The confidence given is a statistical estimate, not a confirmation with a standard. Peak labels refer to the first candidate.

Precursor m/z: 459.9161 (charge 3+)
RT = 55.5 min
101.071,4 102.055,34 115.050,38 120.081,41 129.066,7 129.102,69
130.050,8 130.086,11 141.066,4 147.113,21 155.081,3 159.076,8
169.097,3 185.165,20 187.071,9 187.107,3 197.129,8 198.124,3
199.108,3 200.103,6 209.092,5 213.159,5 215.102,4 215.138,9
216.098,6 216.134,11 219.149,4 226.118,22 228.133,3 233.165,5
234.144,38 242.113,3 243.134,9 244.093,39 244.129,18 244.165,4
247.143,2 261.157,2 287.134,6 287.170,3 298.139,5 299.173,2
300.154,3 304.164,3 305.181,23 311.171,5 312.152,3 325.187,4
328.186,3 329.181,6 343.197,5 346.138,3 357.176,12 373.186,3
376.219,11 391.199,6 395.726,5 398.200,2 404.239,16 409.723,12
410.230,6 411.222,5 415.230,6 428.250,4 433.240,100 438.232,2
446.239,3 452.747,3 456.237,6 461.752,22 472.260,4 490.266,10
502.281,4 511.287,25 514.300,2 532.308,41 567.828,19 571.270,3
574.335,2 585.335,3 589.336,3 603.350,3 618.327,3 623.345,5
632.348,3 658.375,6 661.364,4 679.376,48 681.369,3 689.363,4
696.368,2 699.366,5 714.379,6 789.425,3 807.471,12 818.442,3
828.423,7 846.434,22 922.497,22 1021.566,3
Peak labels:
- y1 +K, 147.113
- y2 +S, 234.144
- y3 +A, 305.181
- y4 +A, 376.219
- y5 +G, 433.240
- y6 +V, 532.308
- y7 +F, 679.376
- y8 +K, 807.471
- y8++, 404.239
- y9 +D, 922.497
- y9++, 461.752
- y10 +V, 1021.566
- y10++, 511.287
- y11++ +L, 567.828
- y12++ +E, 632.348
- b2 +GG, 115.050
- b3 +E, 244.093
- b4 +L, 357.176
- b6 +VD, 571.270
- b7 +K, 699.366
- b8 +F, 846.434
- y1-H2O, 129.102
- y1-NH3, 130.086
- y2-H2O, 216.134
- y3-H2O, 287.170
- y5-H2O, 415.230
- y6-H2O, 514.300
- y7-H2O, 661.364
- y8-NH3++, 395.726
- y9-H2O++, 452.747
- y10-H2O++, 502.281
- y12-H2O++, 623.345
- b5-H2O, 438.232
- b8-H2O, 828.423
- a3, 216.098
- a4, 329.181
- a8, 818.442
- int. GA-CO, 101.071
- int. GA, 129.066
- int. AS-H2O, 141.066
- int. AS, 159.076
- int. LV-CO, 185.165
- int. GE, 187.071
- int. VD-CO, 187.107
- int. GAA, 200.103
- int. LV, 213.159
- int. VD, 215.102
- int. EL-CO, 215.138
- int. FV-CO, 219.149
- int. VGA, 228.133
- int. EL, 243.134
- int. DK, 244.129
- int. FV, 247.143
- int. GAAS, 287.134
- int. VGAA, 299.173
- int. GEL, 300.154
- int. FVG, 304.164
- int. LVD, 328.186
- int. VDK, 343.197
- int. DKF, 391.199
- int. VDKF, 490.266
- imm. E, 102.055
- imm. F, 120.081
Proposed peptide: GGELVDKFVGAASK
Certainty: 99%
Modified residues: none; Chemical formula: C61H100N16O20; Precursor error: -2.5 ppm; Backbone bonds with an ion: 12 of 13; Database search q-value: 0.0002; Source protein: Thioredoxin (trx, D8DVT8); Residues: 80-93

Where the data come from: The origin of the sample is Segatella baroniae B14. The sample: strain: B14; material: cells; medium: M2-B. Cleavage enzyme: trypsin. Tandem mass spectra were obtained on Q Exactive HF by means of HCD fragmentation.